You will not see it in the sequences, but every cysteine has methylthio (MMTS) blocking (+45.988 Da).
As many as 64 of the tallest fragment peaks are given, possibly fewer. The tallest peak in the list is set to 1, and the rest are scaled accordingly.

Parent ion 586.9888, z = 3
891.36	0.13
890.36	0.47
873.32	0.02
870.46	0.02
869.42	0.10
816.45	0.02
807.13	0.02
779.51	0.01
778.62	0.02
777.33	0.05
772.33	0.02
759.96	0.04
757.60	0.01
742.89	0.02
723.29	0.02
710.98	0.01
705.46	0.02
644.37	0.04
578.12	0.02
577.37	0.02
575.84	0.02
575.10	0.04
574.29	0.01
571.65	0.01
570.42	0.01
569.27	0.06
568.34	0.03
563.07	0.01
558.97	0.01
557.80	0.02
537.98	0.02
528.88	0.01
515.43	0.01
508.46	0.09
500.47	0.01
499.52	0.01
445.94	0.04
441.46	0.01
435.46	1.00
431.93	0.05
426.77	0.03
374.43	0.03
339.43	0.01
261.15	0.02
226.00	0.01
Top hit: [-17.0265]-QVQSTHLIPQGAQIQK (confidence 0.90)
Modifications: cyclisation to pyroglutamate on the N-terminus
Monoisotopic mass: 1757.9424 Da
Bond coverage: 3 of 15
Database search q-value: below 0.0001
Protein: Uncharacterized protein (BEMITA_LOCUS3654, A0A9P0A2D7)
Protein positions: 43-58
Taxon: Bemisia tabaci
Annotation: 435.46 (y8 2+), 569.27 (y5-H2O), 570.42 (y5-H2O isotope), 644.37 (y6), 777.33 (b7), 869.42 (y8), 870.46 (y8 isotope), 890.36 (b8), 891.36 (b8 isotope)

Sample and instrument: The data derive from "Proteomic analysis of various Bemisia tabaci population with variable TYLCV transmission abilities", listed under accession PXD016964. The material is from Bemisia tabaci. The sample: material: whole adult insects; medium: cotton seedlings. Proteolysis was carried out with trypsin. Source instrument: LTQ Orbitrap Velos. MS2 resolution: low (0.5 m/z tolerance).